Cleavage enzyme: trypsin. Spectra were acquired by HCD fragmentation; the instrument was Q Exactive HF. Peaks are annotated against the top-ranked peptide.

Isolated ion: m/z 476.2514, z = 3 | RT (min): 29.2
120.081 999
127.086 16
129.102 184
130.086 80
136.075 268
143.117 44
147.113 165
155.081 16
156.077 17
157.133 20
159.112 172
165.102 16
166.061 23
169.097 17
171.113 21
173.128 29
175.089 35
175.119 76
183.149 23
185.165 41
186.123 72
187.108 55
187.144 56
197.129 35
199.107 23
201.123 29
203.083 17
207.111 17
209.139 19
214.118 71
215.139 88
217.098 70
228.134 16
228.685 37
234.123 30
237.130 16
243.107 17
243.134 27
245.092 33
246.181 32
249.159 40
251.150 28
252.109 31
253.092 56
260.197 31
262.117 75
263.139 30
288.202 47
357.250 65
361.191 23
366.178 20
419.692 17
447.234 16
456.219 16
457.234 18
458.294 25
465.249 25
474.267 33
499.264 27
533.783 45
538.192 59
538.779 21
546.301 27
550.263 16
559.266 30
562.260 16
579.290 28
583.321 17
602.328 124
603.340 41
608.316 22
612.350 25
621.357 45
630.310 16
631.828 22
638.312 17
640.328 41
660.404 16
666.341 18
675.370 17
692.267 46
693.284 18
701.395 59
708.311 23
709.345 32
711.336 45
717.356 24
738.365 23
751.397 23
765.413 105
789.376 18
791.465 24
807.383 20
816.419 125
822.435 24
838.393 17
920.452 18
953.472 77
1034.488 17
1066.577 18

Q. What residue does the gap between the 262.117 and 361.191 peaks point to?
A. The two peaks differ by 99.074; this matches valine (V), residue mass 99.068.

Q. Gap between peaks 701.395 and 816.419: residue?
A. Observed difference: 115.024. Matching residue: aspartate (D). Residue mass: 115.027.

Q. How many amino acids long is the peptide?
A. 13 residues in total.

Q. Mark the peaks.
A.
120.081 Imm-F
129.102 y1-H2O
147.113 y1
816.419 y8
602.328 y6
130.086 y1-NH3
953.472 b9
262.117 b2
701.395 y7
533.783 y10++
245.092 b2-NH3
474.267 b4
246.181 y2
234.123 a2
465.249 internal-VIHD
361.191 b3
631.828 b12-H2O++
366.178 internal-IHD
1066.577 y10
457.234 y4-NH3
243.107 internal-GAN
583.321 y11++
228.134 internal-VGA

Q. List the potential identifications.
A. FNVIHDVGANNVK
Chance of being right: 99%

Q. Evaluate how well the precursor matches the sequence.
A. The calculated m/z equals 476.2528; accordingly, the error equals -2.9 ppm.

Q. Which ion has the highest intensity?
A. The identity of the m/z 120.081 peak is Imm-F: the immonium ion of phenylalanine.